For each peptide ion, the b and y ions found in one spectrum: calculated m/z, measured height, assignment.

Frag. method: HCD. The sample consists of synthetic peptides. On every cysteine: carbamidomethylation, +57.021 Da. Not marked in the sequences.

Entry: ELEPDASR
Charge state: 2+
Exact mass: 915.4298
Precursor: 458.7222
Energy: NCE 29
ProductMz  Int.  label
175.119  30  y(1)
243.134  150  b(2)
262.151  90  y(2)
273.138  570  y(5)(2+)
333.188  210  y(3)
372.177  20  b(3)
448.215  150  y(4)
545.268  1000  y(5)
674.310  230  y(6)

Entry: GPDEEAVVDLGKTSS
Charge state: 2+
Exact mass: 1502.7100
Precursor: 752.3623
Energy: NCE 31
ProductMz  Int.  label
106.050  30  y(1)
155.081  310  b(2)
193.082  140  y(2)
270.108  910  b(3)
294.130  140  y(3)
399.151  490  b(4)
422.225  270  y(4)
479.246  780  y(5)
528.194  350  b(5)
592.330  490  y(6)
599.231  420  b(6)
656.325  70  b(13)(2+)
698.299  540  b(7)
707.357  890  y(7)
797.368  200  b(8)
806.425  1000  y(8)
905.494  590  y(9)
912.395  100  b(9)
976.531  540  y(10)
1025.479  80  b(10)
1105.573  290  y(11)
1234.616  140  y(12)
1349.643  100  y(13)

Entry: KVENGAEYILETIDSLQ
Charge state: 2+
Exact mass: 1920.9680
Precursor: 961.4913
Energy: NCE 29
ProductMz  Int.  label
147.076  1000  y(1)
228.171  20  b(2)
260.160  510  y(2)
347.193  140  y(3)
357.213  110  b(3)
462.219  200  y(4)
502.756  30  b(9)(2+)
559.298  50  b(10)(2+)
575.304  100  y(5)
599.315  20  b(6)
623.819  70  b(11)(2+)
674.343  70  b(12)(2+)
676.351  160  y(6)
728.357  60  b(7)
805.394  80  y(7)
831.915  50  b(15)(2+)
891.421  110  b(8)
918.478  110  y(8)
1004.505  180  b(9)
1031.562  20  y(9)
1117.589  100  b(10)
1246.631  120  b(11)
1347.679  40  b(12)
1460.763  30  b(13)

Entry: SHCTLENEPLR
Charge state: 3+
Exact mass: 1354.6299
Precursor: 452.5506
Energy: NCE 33
ProductMz  Int.  label
175.119  290  y(1)
193.132  110  y(3)(2+)
225.098  310  b(2)
288.203  150  y(2)
385.129  190  b(3)
385.256  1000  y(3)
486.177  390  b(4)
514.298  150  y(4)
599.261  130  b(5)
628.341  350  y(5)
728.303  100  b(6)
757.384  100  y(6)
842.346  50  b(7)